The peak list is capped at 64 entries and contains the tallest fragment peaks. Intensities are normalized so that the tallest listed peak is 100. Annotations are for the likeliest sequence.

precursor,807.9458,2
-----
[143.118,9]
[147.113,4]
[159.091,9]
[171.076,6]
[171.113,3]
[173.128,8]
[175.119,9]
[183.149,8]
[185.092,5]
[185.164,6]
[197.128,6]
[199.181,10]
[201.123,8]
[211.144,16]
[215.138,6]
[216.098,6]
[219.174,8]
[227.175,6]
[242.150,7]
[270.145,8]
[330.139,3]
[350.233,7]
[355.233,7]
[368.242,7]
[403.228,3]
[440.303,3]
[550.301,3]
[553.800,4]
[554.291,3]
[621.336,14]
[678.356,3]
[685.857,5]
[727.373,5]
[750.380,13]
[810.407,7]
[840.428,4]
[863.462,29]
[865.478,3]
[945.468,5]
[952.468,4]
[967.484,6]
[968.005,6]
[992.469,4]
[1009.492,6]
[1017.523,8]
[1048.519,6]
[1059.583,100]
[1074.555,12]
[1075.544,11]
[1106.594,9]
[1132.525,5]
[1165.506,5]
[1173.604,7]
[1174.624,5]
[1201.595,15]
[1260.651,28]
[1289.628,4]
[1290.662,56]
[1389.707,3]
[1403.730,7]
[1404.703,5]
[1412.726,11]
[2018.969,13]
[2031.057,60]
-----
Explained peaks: none
ID: unidentified
Observed mass: 1613.877 Da

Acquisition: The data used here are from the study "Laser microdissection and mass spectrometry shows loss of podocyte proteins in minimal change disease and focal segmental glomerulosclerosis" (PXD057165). This one is from Homo sapiens. Conditions of this sample: material: kidney glomeruli (laser-microdissected, FFPE biopsy); clinical group: membranous nephropathy. Digestion was done with trypsin. Data were collected on Q Exactive.